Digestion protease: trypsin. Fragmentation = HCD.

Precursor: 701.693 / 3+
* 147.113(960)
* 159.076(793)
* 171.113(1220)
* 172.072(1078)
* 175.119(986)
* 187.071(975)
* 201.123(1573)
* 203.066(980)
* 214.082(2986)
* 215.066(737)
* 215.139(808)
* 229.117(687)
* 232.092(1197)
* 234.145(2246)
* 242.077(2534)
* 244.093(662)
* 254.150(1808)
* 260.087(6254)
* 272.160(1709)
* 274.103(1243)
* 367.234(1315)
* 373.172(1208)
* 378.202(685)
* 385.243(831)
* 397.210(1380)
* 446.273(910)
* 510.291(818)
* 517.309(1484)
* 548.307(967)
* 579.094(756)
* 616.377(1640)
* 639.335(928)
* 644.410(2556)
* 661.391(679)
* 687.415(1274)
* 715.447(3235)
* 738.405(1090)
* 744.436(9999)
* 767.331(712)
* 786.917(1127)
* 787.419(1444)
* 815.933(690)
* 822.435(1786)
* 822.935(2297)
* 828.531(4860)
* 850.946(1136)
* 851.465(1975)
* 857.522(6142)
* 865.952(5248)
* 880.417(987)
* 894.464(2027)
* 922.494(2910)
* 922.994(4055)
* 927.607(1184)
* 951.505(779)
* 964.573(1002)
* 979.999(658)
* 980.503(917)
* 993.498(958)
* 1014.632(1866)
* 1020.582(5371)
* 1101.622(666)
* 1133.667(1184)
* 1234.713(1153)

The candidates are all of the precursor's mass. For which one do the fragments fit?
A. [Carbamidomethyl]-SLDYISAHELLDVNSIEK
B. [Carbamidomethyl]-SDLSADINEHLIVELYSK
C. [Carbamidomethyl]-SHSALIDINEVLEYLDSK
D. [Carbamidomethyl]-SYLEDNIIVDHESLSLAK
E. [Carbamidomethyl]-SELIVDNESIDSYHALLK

B

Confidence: fairly high, 85%
Interpreted peaks:
* 147.113 = y1
* 232.092 = a2
* 234.145 = y2
* 242.077 = b2-H2O
* 254.150 = internal LSA-H2O
* 260.087 = b2
* 272.160 = internal LSA
* 274.103 = internal SAD
* 373.172 = b3
* 397.210 = y3
* 510.291 = y4
* 639.335 = y5
* 738.405 = y6
* 786.917 = y13++
* 787.419 = y13++ isotope
* 822.435 = y14++
* 822.935 = y14++ isotope
* 865.952 = y15++
* 922.494 = y16++
* 922.994 = y16++ isotope
* 964.573 = y8
* 979.999 = y17++
* 980.503 = y17++ isotope
* 1101.622 = y9